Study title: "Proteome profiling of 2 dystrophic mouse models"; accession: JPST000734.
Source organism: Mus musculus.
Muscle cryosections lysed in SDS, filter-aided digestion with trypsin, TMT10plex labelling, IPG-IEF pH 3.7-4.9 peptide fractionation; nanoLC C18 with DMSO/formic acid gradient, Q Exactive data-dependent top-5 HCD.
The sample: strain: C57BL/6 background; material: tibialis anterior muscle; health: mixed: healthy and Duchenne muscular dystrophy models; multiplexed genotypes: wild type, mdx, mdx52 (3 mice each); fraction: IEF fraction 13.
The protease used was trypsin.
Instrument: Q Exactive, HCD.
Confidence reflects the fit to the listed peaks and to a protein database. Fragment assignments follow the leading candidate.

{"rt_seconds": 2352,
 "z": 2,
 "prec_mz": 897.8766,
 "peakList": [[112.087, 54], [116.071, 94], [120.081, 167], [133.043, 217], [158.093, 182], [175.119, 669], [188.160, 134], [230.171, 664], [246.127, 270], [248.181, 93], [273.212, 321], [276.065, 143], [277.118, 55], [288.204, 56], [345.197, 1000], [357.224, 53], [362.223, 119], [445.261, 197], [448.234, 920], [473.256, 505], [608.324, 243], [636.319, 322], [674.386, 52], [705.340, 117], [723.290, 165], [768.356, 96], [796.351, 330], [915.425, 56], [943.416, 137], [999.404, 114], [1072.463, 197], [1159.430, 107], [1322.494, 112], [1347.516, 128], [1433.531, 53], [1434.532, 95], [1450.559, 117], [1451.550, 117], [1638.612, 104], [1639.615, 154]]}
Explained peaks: 175.119 y1, 288.204 y2, 448.234 y3, 723.290 y5, 999.404 y7, 1159.430 y8, 1322.494 y9, 1450.559 y10, 345.197 b1, 473.256 b2, 636.319 b3, 796.351 b4, 943.416 b5, 1072.463 b6, 1347.516 b8, 158.093 y1-NH3, 1433.531 y10-NH3, 445.261 a2, 608.324 a3, 768.356 a4, 915.425 a5, 276.065 internal C(+57.02)D, 277.118 internal FE, 112.087 immonium R-NH3, 120.081 immonium F, 133.043 immonium C(cam), 230.171 whole tag
Proposed sequence: (+229.16)-DQYC(+57.02)FEC(+57.02)DC(+57.02)IR
Estimated probability: 99%
Modified residues: a TMT 6/10/11-plex tag on the N-terminus, carbamidomethylation on C4, carbamidomethylation on C7 and carbamidomethylation on C9 | Elemental formula: C71[13C]4H112N19[15N]O25S3 | Mass error: +0.7 ppm | Matched intensity: 80% | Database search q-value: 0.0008 | Species: Mus musculus | Observed mass: 1793.739 Da